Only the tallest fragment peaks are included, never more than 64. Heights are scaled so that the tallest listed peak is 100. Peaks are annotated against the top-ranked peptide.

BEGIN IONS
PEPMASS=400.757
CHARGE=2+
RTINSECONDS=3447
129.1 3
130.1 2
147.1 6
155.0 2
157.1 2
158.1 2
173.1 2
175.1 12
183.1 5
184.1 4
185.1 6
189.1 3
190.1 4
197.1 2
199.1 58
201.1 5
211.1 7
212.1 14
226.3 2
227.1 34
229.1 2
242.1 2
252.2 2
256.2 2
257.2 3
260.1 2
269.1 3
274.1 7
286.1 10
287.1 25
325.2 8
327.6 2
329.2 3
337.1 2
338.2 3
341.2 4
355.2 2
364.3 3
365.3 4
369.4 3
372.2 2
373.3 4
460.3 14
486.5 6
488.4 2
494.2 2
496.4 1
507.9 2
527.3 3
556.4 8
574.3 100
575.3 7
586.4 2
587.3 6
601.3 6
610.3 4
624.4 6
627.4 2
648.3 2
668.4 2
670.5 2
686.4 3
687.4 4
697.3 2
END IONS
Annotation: y1 175.1; a2 199.1; b2 227.1; y2-NH3 257.2; y2 274.1; b3 341.2; y3-H2O 355.2; y3 373.3; y4 460.3; b5 527.3; y5-H2O 556.4; y5 574.3; y5 13C 575.3; y6 687.4
Putative peptide: LLNSVVR, 99%
Elemental formula: C35H65N11O10; Calculated monoisotopic mass: 799.4916 Da; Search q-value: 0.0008; Source protein: Methyltransferase domain containing protein, putative (CGC20_5450, A0A3S7X035); Taxon: Leishmania donovani; Precursor neutral mass: 799.499 Da

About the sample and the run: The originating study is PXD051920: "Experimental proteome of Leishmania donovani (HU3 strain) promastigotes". The sample comes from Leishmania donovani. Conditions of this sample: strain: HU3; material: promastigote cells; time: mid-logarithmic growth phase; medium: RPMI with 10% fetal bovine serum and hemin. The digesting enzyme was trypsin. Instrument | LTQ Orbitrap Velos. Fragment masses are of low resolution, good to about 0.5 m/z.